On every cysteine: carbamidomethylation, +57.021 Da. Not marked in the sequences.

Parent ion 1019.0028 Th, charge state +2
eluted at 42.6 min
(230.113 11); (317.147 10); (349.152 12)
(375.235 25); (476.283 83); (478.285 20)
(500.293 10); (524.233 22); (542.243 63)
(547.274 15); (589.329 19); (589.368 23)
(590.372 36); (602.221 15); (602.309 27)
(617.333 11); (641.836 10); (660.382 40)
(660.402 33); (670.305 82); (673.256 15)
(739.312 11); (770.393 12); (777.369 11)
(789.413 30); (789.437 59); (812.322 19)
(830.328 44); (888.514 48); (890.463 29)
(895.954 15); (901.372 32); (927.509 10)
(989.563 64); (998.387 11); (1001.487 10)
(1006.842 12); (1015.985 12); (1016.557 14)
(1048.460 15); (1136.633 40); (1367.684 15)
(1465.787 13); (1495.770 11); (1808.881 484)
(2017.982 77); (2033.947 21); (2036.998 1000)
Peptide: LDPSEGACAFTVEALTVTR
P(correct): 99%
Modified residues: only the fixed ones; Share of listed intensity explained: 80%; Cleavages seen: 12 of 18; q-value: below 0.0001; Protein match: Glycosyltransferase family 99 protein WbsX (CCNA_00669, A0A0H3C4C1); Order not shown by the fragments: L1-D2, P3-E5, G6-A7, V17-R19
Ions assigned:
| m/z | ion |
|---|---|
| 375.235 | y3 |
| 476.283 | y4 |
| 524.233 | b5-H2O |
| 542.243 | b5 |
| 589.368 | y5 |
| 602.221 | int. PSEGAC |
| 660.402 | y6 |
| 670.305 | b7 |
| 789.437 | y7 |
| 812.322 | b8-H2O |
| 830.328 | b8 |
| 888.514 | y8 |
| 901.372 | b9 |
| 989.563 | y9 |
| 1136.633 | y10 |
| 1367.684 | y12 |
| 1495.770 | y14 |
| 1808.881 | y17 |
| 2036.998 | p |

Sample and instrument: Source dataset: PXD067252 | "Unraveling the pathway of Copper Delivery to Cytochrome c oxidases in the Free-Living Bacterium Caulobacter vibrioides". Sample from Caulobacter vibrioides NA1000. Sample details: strain: NA1000; material: whole cells. Protease: trypsin. Instrument for these spectra: timsTOF Pro.